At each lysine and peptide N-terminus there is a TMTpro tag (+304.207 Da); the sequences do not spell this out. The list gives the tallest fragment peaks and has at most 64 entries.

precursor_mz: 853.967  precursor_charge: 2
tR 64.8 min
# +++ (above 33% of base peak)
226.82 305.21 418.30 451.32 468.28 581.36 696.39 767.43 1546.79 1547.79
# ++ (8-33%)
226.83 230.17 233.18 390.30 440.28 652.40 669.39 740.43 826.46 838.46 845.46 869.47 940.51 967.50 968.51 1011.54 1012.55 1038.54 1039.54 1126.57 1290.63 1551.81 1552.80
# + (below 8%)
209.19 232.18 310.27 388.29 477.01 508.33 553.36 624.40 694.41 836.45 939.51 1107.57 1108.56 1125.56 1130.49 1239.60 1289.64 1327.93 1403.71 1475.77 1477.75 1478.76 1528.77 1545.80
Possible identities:
1. IYDAAEASMK - 99%
Matched intensity: 51%; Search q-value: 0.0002; From protein: Adventurous gliding motility protein U (agmU, Q6MMZ1); Residues: 650-659; Neutral mass: 1705.919 Da; Residues the ladder does not order: S8-M9
Explained peaks:
- b4, 767.43
- b1, 418.30
- b3, 696.39
- b2, 581.36
- y1, 451.32
- intact tag, 305.21
- a1, 390.30
- y3, 669.39
- y4, 740.43
- y8, 1126.57
- b5, 838.46
- b6, 967.50
- y7, 1011.54
- b7, 1038.54
- y6, 940.51
- y5, 869.47
- y9, 1289.64
- y8-18, 1108.56
- a2, 553.36
- b8-18, 1107.57
- a6, 939.51

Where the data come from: The sample derives from Bdellovibrio bacteriovorus HD100. Digest: trypsin. MS used: Orbitrap Fusion Lumos.